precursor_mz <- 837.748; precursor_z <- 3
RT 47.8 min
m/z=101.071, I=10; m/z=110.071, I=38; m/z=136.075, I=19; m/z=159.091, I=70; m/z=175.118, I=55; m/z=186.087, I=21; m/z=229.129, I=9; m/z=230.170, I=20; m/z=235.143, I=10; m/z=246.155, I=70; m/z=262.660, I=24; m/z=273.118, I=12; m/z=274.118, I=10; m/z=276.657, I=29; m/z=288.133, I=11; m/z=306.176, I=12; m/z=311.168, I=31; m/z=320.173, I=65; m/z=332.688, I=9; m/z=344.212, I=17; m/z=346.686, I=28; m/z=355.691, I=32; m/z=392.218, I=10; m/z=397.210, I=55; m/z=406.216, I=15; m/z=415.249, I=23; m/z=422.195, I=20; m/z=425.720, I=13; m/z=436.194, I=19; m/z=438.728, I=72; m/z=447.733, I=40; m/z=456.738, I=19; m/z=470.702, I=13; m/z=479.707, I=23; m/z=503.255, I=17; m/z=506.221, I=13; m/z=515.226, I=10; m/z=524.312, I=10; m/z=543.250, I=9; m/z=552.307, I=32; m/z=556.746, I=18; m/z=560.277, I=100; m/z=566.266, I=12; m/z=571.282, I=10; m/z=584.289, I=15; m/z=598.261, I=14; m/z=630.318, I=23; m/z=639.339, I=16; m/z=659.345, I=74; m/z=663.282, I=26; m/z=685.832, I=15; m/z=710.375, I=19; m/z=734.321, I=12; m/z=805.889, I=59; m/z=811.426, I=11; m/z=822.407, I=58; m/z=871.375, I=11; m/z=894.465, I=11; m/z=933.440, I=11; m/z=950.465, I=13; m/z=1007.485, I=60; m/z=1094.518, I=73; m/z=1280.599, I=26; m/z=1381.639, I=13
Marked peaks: 101.071 -> immonium Q, 110.071 -> immonium H, 136.075 -> immonium Y, 159.091 -> immonium W, 175.118 -> y1, 186.087 -> internal NA, 229.129 -> y2-NH3, 230.170 -> intact tag, 246.155 -> y2, 273.118 -> internal SGQ, 274.118 -> internal WS, 288.133 -> internal TW, 503.255 -> y5, 543.250 -> y6-NH3, 560.277 -> y6, 659.345 -> y7, 822.407 -> y8, 933.440 -> y9-NH3, 950.465 -> y9, 1007.485 -> y10, 1094.518 -> y11, 1280.599 -> y12, 1381.639 -> y13
Ranking:
1. (tmt)-YRNAHSATTWSGQYVGGAEAR (secure)
PTMs: a TMT 6/10/11-plex tag on the N-terminus
Elemental formula: C106[13C]4H164N33[15N]O34
Cleavages seen: 11 of 20
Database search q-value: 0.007
Source protein: Streptavidin (P22629)
Location: 107-127
Peptide ends: one end was not made by the enzyme

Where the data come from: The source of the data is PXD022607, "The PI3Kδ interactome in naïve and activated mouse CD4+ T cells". The biological material was derived from Mus musculus. Sample details: material: CD4+ T cell blasts; extract: streptavidin affinity purification; mixed: p110δ-AviTag vs control pull-down, unstimulated vs TCR-stimulated. The enzyme used for digestion was trypsin. Tandem mass spectra were obtained on Q Exactive Plus by means of HCD fragmentation.